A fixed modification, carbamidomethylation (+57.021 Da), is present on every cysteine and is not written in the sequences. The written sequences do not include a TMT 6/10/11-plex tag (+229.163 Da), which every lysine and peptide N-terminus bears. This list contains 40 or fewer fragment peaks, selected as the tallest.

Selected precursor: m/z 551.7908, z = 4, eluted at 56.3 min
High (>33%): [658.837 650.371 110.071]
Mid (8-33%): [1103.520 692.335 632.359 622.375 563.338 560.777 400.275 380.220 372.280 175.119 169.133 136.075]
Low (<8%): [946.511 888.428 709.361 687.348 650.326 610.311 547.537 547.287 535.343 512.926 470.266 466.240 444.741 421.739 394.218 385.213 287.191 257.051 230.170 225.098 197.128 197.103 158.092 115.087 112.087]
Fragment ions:
mz,ion
110.071,immonium H
658.837,y11(2+)
650.371,b4
169.133,internal PV-28
563.338,b3
400.275,b2
175.119,y1
692.335,y5
136.075,immonium Y
632.359,b4-18
560.777,y9(2+)
1103.520,y9-17
622.375,a4
372.280,a2
287.191,b1
610.311,y10(2+)
197.128,internal PV
230.170,cleaved tag
444.741,b6(2+)
547.537,p-17(4+)
394.218,b5(2+)
466.240,y3
158.092,y1-17
112.087,immonium R-17
535.343,a3
709.361,y12(2+)
197.103,internal SH-28
385.213,b5-18(2+)
888.428,y7-17
547.287,p-18(4+)
650.326,y11-17(2+)
225.098,internal SH
Top hit: GIYSHTPVSQGRPEQYR
Certainty: 0.99
Alternatives: n/a
Modified residues: only the fixed ones | Molecular formula: C94[13C]4H151N28[15N]O29 | Error: +0.2 ppm | Intensity explained: 91% | Protein: Tubulointerstitial nephritis antigen-like (Tinagl1, Q99JR5) | Location: 378-394 | Species: Mus musculus | Order taken from the database: S9-R12, P13-E14, Q15-Y16

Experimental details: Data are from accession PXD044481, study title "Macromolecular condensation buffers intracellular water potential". Derived from Mus musculus. Sample conditions: material: primary lung fibroblasts; tmt channels: control, hypoosmotic, hyperosmotic, low temperature, high temperature (duplicates) mixed in one run. The proteins underwent trypsin digestion. Data were collected with HCD fragmentation on Q Exactive.